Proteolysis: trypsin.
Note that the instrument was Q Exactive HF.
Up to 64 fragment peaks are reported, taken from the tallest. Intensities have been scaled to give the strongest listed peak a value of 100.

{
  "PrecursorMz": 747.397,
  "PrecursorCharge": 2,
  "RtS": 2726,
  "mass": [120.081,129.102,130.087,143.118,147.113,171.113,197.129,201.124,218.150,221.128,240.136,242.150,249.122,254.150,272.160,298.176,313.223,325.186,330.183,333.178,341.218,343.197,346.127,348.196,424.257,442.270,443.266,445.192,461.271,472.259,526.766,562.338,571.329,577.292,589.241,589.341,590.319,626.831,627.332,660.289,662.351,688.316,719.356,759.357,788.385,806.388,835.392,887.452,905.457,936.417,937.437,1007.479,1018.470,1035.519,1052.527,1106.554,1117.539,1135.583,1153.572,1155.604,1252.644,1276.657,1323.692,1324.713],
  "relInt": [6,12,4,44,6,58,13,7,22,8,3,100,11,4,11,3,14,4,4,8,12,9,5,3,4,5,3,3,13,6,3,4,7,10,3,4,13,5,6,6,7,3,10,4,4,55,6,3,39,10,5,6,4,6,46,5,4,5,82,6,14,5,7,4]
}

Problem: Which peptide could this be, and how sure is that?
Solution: GLAVTFVSEEKDAK (99%)

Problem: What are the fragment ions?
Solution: 147.113 -> y1, 218.150 -> y2, 333.178 -> y3, 461.271 -> y4, 590.319 -> y5, 719.356 -> y6, 806.388 -> y7, 905.457 -> y8, 1052.527 -> y9, 526.766 -> y9++, 1153.572 -> y10, 577.292 -> y10++, 1252.644 -> y11, 626.831 -> y11++, 1323.692 -> y12, 662.351 -> y12++, 171.113 -> b2, 242.150 -> b3, 341.218 -> b4, 442.270 -> b5, 589.341 -> b6, 1276.657 -> b12, 129.102 -> y1-H2O, 130.087 -> y1-NH3, 201.124 -> y2-NH3, 443.266 -> y4-H2O, 788.385 -> y7-H2O, 887.452 -> y8-H2O, 1135.583 -> y10-H2O, 424.257 -> b5-H2O, 571.329 -> b6-H2O, 143.118 -> a2, 313.223 -> a4, 221.128 -> int. TF-CO, 249.122 -> int. TF, 254.150 -> int. AVT-H2O, 272.160 -> int. AVT, 346.127 -> int. SEE, 445.192 -> int. VSEE, 120.081 -> immonium F, 627.332 -> y11++ M+1